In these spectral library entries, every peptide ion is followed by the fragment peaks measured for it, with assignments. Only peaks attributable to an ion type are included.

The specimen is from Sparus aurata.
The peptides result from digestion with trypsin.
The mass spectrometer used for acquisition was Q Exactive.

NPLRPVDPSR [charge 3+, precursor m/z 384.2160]
86.097 ... 404 immonium L/I / 87.056 ... 175 a1 / 88.040 ... 110 immonium D / 112.087 ... 65 immonium R-NH3 / 175.119 ... 230 y1
180.106 ... 134 y3++ / 184.108 ... 46 a2 / 262.151 ... 72 y2 / 312.155 ... 62 internal-PVD / 341.193 ... 47 y3-H2O
346.201 ... 47 y9+++ / 359.203 ... 999 y3 / 413.730 ... 104 y7++ / 468.257 ... 199 internal-RPVD / 470.272 ... 195 y8++
474.230 ... 76 y4 / 670.350 ... 87 y6 / 678.392 ... 127 internal-PLRPVD
How sure: almost certain

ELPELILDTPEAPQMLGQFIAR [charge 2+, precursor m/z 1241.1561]
175.119 ... 51 y1 / 199.107 ... 62 internal-TP / 215.139 ... 46 a2 / 227.102 ... 428 internal-PE / 227.175 ... 47 internal-LI
243.134 ... 63 b2 / 246.156 ... 49 y2 / 312.191 ... 38 a3 / 322.176 ... 58 b3-H2O / 330.166 ... 23 internal-LDT
340.186 ... 587 b3 / 357.159 ... 22 internal-PQM / 359.241 ... 32 y3 / 451.219 ... 123 b4-H2O / 453.270 ... 321 internal-LPEL
469.228 ... 113 b4 / 506.307 ... 44 y4 / 554.319 ... 82 a5 / 564.303 ... 110 b5-H2O / 566.355 ... 92 internal-PELIL
582.313 ... 255 b5 / 667.405 ... 56 a6 / 677.387 ... 55 b6-H2O / 681.381 ... 107 internal-PELILD / 691.390 ... 104 y6
695.396 ... 228 b6 / 804.467 ... 33 y7 / 1024.560 ... 28 b9 / 1025.559 ... 29 b9 isotope / 1143.591 ... 42 y10-NH3
1160.623 ... 408 y10 / 1231.659 ... 153 y11 / 1360.703 ... 41 y12 / 1457.755 ... 999 y13 / 1558.801 ... 395 y14
1655.817 ... 52 y15-H2O / 1673.828 ... 398 y15 / 1768.903 ... 54 y16-H2O / 1786.918 ... 366 y16 / 1900.009 ... 131 y17
How sure: almost certain

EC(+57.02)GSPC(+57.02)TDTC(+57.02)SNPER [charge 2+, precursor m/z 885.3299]
133.043 ... 42 immonium C(cam) / 145.061 ... 78 internal-GS / 175.119 ... 118 y1 / 218.060 ... 22 internal-C(+57.02)G / 230.096 ... 94 internal-PC(+57.02)-CO
258.091 ... 193 internal-PC(+57.02) / 262.085 ... 49 a2 / 272.070 ... 417 b2-H2O / 290.081 ... 152 b2 / 305.092 ... 59 internal-C(+57.02)GS
329.092 ... 147 b3-H2O / 347.103 ... 74 b3 / 359.139 ... 54 internal-PC(+57.02)T / 384.189 ... 31 y3-NH3 / 401.215 ... 387 y3
416.124 ... 169 b4-H2O / 434.135 ... 60 b4 / 474.166 ... 112 internal-PC(+57.02)TD / 498.232 ... 28 y4-NH3 / 515.259 ... 107 y4
602.290 ... 177 y5 / 620.243 ... 22 y10++ / 659.762 ... 102 y11-H2O++ / 668.768 ... 514 y11++ / 673.206 ... 21 b6-H2O
691.218 ... 20 b6 / 703.276 ... 24 y12-H2O++ / 712.280 ... 20 y12++ / 762.321 ... 135 y6 / 863.369 ... 272 y7
978.396 ... 279 y8 / 1061.432 ... 20 y9-H2O / 1062.426 ... 30 y9-NH3 / 1079.444 ... 450 y9 / 1239.476 ... 181 y10
1318.528 ... 35 y11-H2O / 1319.510 ... 41 y11-NH3 / 1336.528 ... 999 y11 / 1423.564 ... 44 y12 / 1462.569 ... 19 y13-H2O
1480.578 ... 141 y13
How sure: almost certain